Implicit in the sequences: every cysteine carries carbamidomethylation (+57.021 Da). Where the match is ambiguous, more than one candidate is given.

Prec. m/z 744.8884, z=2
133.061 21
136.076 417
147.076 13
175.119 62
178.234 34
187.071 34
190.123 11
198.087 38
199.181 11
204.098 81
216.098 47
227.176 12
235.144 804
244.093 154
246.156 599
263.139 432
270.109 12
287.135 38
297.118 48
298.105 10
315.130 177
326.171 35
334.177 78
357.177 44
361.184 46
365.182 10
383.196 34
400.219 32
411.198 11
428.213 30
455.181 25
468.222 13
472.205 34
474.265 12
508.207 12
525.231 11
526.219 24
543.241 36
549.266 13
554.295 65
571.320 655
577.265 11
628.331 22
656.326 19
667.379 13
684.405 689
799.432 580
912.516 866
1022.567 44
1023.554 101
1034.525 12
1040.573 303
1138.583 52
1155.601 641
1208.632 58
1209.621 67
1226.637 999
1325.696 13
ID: YVAN(deam)QLDLPLDAR (firm)
Calculated mass: 1487.7620 Da
Precursor mass error: +0.2 ppm
Matched intensity: 94%
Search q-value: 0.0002
Neutral mass: 1487.762 Da
Stretches of unproven order: none
Fragment matches: y11 = 1226.637, y8 = 912.516, a2 = 235.144, y6 = 684.405, y5 = 571.320, y10 = 1155.601, y2 = 246.156, y7 = 799.432, b2 = 263.139, Y immonium = 136.076, y9 = 1040.573, internal-AN(deam)Q = 315.130, internal-N(deam)Q = 244.093, y9-NH3 = 1023.554, b3 = 334.177, y11-NH3 = 1209.621, y5-NH3 = 554.295, y1 = 175.119, y11-H2O = 1208.632, y10-NH3 = 1138.583, internal-N(deam)Q-CO = 216.098, y3 = 361.184, internal-N(deam)QL = 357.177, y9-H2O = 1022.567, internal-DLP = 326.171, internal-AN(deam) = 187.071, internal-N(deam)QLD = 472.205, y7^2 = 400.219, internal-AN(deam)QL = 428.213, y6-NH3 = 667.379, y12 = 1325.696, a5 = 549.266, y4 = 474.265, b5 = 577.265

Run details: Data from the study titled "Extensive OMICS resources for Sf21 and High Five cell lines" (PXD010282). Species listed for the study: Spodoptera frugiperda and Trichoplusia ni. Protein cleavage by trypsin. Peaks come from MaxQuant's processed lists, in which most multiply charged fragments are given as 1+.